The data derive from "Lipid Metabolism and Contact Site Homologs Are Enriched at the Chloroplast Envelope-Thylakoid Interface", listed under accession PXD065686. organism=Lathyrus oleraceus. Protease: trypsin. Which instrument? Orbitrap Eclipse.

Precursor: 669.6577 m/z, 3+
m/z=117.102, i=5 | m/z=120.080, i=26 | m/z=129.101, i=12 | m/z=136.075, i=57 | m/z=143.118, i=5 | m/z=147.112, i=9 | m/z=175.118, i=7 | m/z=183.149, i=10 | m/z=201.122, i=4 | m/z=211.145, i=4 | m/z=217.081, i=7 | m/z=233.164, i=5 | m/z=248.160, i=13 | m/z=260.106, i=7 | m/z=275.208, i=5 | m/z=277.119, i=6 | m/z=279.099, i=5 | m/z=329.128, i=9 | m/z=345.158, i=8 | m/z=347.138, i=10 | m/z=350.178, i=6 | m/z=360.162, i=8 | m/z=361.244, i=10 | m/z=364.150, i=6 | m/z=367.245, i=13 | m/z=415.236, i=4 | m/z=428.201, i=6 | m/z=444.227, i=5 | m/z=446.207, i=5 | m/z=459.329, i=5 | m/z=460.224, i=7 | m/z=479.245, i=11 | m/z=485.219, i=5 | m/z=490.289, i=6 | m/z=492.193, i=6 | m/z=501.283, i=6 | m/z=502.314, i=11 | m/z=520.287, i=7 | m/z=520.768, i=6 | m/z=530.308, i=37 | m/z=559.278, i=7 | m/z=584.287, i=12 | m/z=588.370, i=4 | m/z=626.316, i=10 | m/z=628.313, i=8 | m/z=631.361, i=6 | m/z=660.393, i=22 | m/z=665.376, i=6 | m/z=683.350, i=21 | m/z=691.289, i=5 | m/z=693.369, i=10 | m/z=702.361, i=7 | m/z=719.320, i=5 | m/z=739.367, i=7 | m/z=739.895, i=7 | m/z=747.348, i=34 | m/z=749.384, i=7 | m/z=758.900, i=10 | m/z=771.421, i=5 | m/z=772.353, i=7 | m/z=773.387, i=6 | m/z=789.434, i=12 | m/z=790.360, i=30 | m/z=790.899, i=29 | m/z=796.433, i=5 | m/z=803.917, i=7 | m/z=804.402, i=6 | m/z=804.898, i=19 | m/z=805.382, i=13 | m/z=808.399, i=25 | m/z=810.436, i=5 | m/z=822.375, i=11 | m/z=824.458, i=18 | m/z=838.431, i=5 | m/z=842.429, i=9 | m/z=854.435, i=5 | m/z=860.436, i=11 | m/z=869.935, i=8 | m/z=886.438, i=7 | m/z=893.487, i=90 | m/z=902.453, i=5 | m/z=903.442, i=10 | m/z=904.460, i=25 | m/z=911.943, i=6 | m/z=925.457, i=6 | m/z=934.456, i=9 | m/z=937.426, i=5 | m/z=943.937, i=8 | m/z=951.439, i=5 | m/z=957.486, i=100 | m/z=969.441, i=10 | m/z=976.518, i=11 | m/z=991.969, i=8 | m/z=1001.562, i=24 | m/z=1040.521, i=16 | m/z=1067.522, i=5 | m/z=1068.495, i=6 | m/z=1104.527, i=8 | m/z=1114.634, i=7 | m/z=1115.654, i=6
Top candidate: VC(cam)SVIC(cam)ALM(ox)PLYVM(ox)YR, 99%
PTMs: carbamidomethylation on C2, carbamidomethylation on C6, oxidation on M9 and oxidation on M14 | Formula: C88H143N21O24S4 | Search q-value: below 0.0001 | From protein: phosphatidate cytidylyltransferase (KIW84_054312, A0A9D4WU11) | Protein positions: 150-165 | Species: Pisum sativum
What each peak is: immonium Y = 136.075 | y1 = 175.118 | b2 = 260.106 | b3-H2O = 329.128 | int. IC(cam)A = 345.158 | b3 = 347.138 | b4-H2O = 428.201 | int. VIC(cam)A = 444.227 | b4 = 446.207 | int. C(cam)SVI = 460.224 | y7 2+ = 479.245 | y3 = 485.219 | int. C(cam)ALM(ox) = 492.193 | y4-CH4SO = 520.287 | y4 = 584.287 | y5-CH4SO = 683.350 | b6 = 719.320 | y5 = 747.348 | b7-H2O = 772.353 | b7 = 790.360 | y6-CH4SO = 796.433 | y6 = 860.436 | y7-CH4SO = 893.487 | b8 = 903.442 | y7 = 957.486 | y8-CH4SO = 1040.521 | y8 = 1104.527
Likely co-fragmented peptide: RPIYYDEGTRPM(ox)LYDEGLEITK, charge 4, m/z 669.58; its peaks: y1 = 147.112 | y2 = 248.160 | y3 = 361.244 | b3 = 367.245 | y4 = 490.289 | b4 = 530.308 | y6 = 660.393 | b5 = 693.369 | y7 = 789.434 | b6 = 808.399 | y8 = 904.460 | y9 = 1067.522